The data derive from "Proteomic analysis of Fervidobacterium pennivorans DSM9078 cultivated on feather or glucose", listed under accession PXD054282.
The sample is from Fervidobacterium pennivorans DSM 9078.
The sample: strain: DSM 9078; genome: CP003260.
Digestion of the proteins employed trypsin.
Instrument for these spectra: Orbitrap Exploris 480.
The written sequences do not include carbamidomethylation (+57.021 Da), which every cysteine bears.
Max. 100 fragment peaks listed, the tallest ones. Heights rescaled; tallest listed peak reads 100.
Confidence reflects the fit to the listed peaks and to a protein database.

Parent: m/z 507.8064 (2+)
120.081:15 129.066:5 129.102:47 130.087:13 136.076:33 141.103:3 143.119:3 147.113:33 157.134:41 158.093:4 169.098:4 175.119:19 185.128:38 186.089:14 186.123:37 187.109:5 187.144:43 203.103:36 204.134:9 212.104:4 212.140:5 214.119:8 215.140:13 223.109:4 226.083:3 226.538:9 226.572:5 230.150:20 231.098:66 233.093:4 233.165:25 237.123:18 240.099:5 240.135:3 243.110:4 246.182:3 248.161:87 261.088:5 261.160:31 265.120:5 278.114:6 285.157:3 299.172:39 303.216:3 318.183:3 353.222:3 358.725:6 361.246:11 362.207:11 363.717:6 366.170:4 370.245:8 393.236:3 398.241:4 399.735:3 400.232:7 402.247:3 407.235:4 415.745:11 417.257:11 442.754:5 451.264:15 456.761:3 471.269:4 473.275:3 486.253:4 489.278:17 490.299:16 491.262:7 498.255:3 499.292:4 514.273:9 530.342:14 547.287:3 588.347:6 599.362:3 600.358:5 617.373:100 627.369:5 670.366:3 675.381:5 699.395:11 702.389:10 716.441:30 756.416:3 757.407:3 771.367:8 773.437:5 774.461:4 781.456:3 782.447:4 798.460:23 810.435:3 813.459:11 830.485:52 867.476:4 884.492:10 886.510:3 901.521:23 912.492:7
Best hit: LANVSINRK
Assignment confidence: high, 99%
Lower-ranked matches: nothing close
PTMs: none
Calculated mass: 1013.5982 Da
Mass error: +0.1 ppm
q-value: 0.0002
Taxon: Fervidobacterium pennivorans
Precursor neutral mass: 1013.598 Da
Assigned peaks: 147.113: y1 | 303.216: y2 | 417.257: y3 | 530.342: y4 | 617.373: y5 | 716.441: y6 | 358.725: y6²⁺ | 830.485: y7 | 415.745: y7²⁺ | 901.521: y8 | 451.264: y8²⁺ | 185.128: b2 | 299.172: b3 | 398.241: b4 | 129.102: y1-H2O | 130.087: y1-NH3 | 400.232: y3-NH3 | 599.362: y5-H2O | 813.459: y7-NH3 | 407.235: y7-NH3²⁺ | 884.492: y8-NH3 | 442.754: y8-NH3²⁺ | 157.134: a2 | 370.245: a4 | 499.292: parent-NH3²⁺ | 285.157: int(ANV) | 471.269: int(SINR)